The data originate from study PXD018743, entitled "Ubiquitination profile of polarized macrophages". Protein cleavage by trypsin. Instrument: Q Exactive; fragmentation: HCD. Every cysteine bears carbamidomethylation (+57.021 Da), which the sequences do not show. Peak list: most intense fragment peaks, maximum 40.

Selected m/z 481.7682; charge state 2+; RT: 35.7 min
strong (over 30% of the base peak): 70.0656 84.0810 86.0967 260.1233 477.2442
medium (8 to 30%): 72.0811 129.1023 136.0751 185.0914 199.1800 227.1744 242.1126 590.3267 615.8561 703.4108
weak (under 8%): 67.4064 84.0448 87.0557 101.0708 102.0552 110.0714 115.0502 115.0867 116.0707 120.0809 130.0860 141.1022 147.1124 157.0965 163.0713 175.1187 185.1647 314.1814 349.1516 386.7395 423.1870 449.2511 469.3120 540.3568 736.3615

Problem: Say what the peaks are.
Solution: Imm-P (70.0656), Imm-L/I (86.0967), y(3) (260.1233), internal K[GG]AY (477.2442), a(2) (199.1800), b(5) (703.4108), Imm-Y (136.0751), internal PS (185.0914), internal LK[GG]AY (590.3267), y(3)-18 (242.1126), b(2) (227.1744), y(4) (423.1870), b(3) (469.3120), internal K[GG]A (314.1814), internal PS-28 (157.0965), y(6) (736.3615), y(2) (163.0713)

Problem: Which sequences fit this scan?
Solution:
* ILK[GG]AYPSG (99%)

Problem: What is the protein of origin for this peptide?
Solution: Peptidyl-prolyl cis-trans isomerase-like 1 (Ppil1, Q9D0W5), residues 159 to 166.

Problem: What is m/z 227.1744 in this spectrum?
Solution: At m/z 227.1744: b(2), corresponding to the first 2 residues (IL), charge 1+.

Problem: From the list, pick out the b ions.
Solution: b2, b3 and b5.

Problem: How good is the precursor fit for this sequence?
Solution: The calculated m/z comes out at 481.7689, for an error of -1.5 ppm.